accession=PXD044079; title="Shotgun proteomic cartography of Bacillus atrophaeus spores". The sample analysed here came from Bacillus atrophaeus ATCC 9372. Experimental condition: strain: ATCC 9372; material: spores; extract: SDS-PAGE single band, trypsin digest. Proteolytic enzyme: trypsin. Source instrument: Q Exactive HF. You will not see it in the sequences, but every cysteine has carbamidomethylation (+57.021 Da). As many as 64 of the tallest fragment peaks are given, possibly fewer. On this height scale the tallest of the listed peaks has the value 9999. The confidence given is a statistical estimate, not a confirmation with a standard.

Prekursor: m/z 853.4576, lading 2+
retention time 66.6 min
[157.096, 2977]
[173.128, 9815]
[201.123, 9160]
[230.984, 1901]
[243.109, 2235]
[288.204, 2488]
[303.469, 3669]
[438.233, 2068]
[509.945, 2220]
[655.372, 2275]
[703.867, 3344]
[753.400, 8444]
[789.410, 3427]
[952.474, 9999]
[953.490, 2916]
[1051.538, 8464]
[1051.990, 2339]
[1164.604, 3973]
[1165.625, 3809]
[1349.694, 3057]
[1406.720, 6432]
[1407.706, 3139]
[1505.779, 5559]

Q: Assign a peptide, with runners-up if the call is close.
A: TVVGGQIVYEKEDRL (prob. 99%)

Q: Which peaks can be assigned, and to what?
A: 157.096 -> int(VG); 173.128 -> a2; 201.123 -> b2; 243.109 -> int(GGQ); 288.204 -> y2; 655.372 -> b7; 703.867 -> y12(2+); 753.400 -> y13(2+); 789.410 -> y6; 952.474 -> y7; 1051.538 -> y8; 1164.604 -> y9; 1349.694 -> y11; 1406.720 -> y12; 1505.779 -> y13

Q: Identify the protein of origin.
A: Metal-dependent hydrolase (BATR1942_12510, A0ABN3ZBS9), residues 517 to 531.

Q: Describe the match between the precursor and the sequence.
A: Expected m/z 853.4596; deviation -2.3 ppm.

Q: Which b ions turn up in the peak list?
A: b2 and b7.